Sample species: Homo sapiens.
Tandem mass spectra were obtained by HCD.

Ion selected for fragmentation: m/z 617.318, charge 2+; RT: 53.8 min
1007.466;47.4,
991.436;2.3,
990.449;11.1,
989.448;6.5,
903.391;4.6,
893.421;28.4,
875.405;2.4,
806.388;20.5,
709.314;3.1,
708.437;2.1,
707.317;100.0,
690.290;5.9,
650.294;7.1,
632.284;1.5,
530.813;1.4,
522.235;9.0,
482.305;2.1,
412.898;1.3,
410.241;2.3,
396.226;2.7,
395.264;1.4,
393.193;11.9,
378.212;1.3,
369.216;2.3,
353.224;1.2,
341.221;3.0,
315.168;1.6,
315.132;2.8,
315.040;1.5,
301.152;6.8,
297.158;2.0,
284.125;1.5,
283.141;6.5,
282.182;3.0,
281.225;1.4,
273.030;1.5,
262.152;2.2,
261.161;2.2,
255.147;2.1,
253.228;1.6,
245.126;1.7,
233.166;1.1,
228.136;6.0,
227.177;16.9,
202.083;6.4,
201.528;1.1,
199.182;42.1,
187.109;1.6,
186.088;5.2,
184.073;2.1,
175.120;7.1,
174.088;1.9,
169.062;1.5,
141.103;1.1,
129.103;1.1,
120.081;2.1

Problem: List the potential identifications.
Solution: LLNSVGQEMSR
Reliability: near certain, 99%

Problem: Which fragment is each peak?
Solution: int NS-CO (174.088), y1+ (175.120), int NS-H2O (184.073), int GQ (186.088), int SV (187.109), a2+ (199.182), int NS (202.083), b2+ (227.177), int LN (228.136), y2-NH3+ (245.126), y2+ (262.152), int NSV-H2O (283.141), int LNS-H2O (297.158), int NSV (301.152), int GQE (315.132), int LNS (315.168), b3+ (341.221), y3+ (393.193), b4-H2O+ (410.241), y4+ (522.235), y5-H2O+ (632.284), y5+ (650.294), y6-NH3+ (690.290), y6+ (707.317), y7+ (806.388), y8-H2O+ (875.405), y8+ (893.421), y9-H2O+ (989.448), y9-NH3+ (990.449), y9+ (1007.466)